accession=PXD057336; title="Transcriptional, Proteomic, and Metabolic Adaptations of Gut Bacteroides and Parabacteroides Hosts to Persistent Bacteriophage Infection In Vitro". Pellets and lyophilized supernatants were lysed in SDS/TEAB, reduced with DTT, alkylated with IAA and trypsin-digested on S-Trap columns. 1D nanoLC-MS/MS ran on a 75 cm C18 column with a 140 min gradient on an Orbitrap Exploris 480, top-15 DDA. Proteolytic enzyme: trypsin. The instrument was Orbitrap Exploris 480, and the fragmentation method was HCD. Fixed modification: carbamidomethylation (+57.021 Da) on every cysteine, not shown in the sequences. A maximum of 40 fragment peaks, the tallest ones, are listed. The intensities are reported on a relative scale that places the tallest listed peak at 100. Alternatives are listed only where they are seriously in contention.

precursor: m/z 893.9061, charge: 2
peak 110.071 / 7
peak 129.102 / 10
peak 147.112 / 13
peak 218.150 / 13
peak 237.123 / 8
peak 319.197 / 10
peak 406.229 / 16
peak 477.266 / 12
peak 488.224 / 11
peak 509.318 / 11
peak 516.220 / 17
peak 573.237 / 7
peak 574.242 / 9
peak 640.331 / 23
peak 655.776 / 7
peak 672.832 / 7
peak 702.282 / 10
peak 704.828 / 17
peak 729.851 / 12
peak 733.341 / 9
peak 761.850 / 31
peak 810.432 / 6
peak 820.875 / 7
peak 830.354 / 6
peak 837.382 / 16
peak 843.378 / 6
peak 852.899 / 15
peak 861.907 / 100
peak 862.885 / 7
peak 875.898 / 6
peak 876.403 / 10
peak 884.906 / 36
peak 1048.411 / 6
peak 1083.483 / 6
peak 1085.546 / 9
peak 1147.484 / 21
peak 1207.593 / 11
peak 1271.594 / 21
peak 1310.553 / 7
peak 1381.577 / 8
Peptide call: TYGGHGEQM[+15.9949]AVYASTAK (confident, 99%)
PTMs: oxidation on M9
Elemental formula: C76H115N21O27S
Calculated mass: 1785.7992 Da
Intensity explained: 85%
Cleavages seen: 15 of 16
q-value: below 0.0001
Neutral mass: 1785.798 Da
Residues whose order the peaks leave open: Q8-M9
Fragment annotation:
peak 110.071 / 7 <imm H>
peak 129.102 / 10 <y1-H2O>
peak 147.112 / 13 <y1>
peak 218.150 / 13 <y2>
peak 237.123 / 8 <a2>
peak 319.197 / 10 <y3>
peak 406.229 / 16 <y4>
peak 477.266 / 12 <y5>
peak 488.224 / 11 <a5>
peak 509.318 / 11 <n/a>
peak 516.220 / 17 <b5>
peak 573.237 / 7 <b6>
peak 574.242 / 9 <b11++>
peak 640.331 / 23 <y6>
peak 655.776 / 7 <b12++>
peak 672.832 / 7 <y13-CH4SO++>
peak 702.282 / 10 <b7>
peak 704.828 / 17 <y13++>
peak 729.851 / 12 <y15-CH4SO++>
peak 733.341 / 9 <y14++>
peak 761.850 / 31 <y15++>
peak 810.432 / 6 <y8>
peak 820.875 / 7 <n/a>
peak 830.354 / 6 <n/a>
peak 837.382 / 16 <n/a>
peak 843.378 / 6 <y16++>
peak 852.899 / 15 <n/a>
peak 861.907 / 100 <p-CH4SO++>
peak 862.885 / 7 <n/a>
peak 875.898 / 6 <n/a>
peak 876.403 / 10 <n/a>
peak 884.906 / 36 <p-H2O++>
peak 1048.411 / 6 <b10>
peak 1083.483 / 6 <b11-CH4SO>
peak 1085.546 / 9 <n/a>
peak 1147.484 / 21 <b11>
peak 1207.593 / 11 <y12-CH4SO>
peak 1271.594 / 21 <y12>
peak 1310.553 / 7 <b12>
peak 1381.577 / 8 <b13>